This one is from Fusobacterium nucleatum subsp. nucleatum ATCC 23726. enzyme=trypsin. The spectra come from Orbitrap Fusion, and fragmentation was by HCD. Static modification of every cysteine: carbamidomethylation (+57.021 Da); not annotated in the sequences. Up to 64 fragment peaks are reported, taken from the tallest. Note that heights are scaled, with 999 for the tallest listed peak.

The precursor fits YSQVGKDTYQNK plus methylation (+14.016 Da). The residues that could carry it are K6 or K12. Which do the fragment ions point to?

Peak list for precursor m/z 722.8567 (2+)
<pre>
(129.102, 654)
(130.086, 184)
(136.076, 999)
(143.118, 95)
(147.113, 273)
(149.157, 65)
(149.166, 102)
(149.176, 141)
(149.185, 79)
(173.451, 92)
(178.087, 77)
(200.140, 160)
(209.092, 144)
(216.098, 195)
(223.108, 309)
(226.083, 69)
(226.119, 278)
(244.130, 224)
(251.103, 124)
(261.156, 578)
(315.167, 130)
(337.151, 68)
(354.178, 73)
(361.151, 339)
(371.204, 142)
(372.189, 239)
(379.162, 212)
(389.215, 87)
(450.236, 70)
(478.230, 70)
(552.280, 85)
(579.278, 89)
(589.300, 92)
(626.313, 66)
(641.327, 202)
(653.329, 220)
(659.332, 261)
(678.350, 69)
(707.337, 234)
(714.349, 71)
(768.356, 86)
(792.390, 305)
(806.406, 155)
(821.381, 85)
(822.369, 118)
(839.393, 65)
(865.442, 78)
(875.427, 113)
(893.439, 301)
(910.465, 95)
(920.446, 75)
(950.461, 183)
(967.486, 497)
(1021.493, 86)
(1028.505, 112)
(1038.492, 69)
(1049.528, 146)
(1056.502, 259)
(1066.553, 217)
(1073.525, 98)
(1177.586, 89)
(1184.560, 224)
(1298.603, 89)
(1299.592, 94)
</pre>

ion(s): y1 at 147.113, y2 at 261.156 and b7 at 792.390 | fits: K6 | does not fit: K12. Site assignment: K6 (YSQVGK(+14.02)DTYQNK).

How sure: 0.90
Peak identities:
- y1, 147.11
- y2, 261.16
- y3, 389.22
- y4, 552.28
- y5, 653.33
- y6, 768.36
- y7, 910.47
- y8, 967.49
- y9, 1066.55
- y11++, 641.33
- b2, 251.10
- b3, 379.16
- b4, 478.23
- b7, 792.39
- b8, 893.44
- b9, 1056.50
- b10, 1184.56
- b11, 1298.60
- y1-H2O, 129.10
- y1-NH3, 130.09
- y2-NH3, 244.13
- y3-H2O, 371.20
- y3-NH3, 372.19
- y8-NH3, 950.46
- y9-NH3, 1049.53
- y10-NH3, 1177.59
- y10-NH3++, 589.30
- b3-H2O, 361.15
- b8-H2O, 875.43
- b9-H2O, 1038.49
- a2, 223.11
- a4, 450.24
- a8, 865.44
- a9, 1028.51
- precursor-NH3++, 714.35
- GK(+14.02) internal, 200.14
- SQ internal, 216.10
- SQV internal, 315.17
- imm Y, 136.08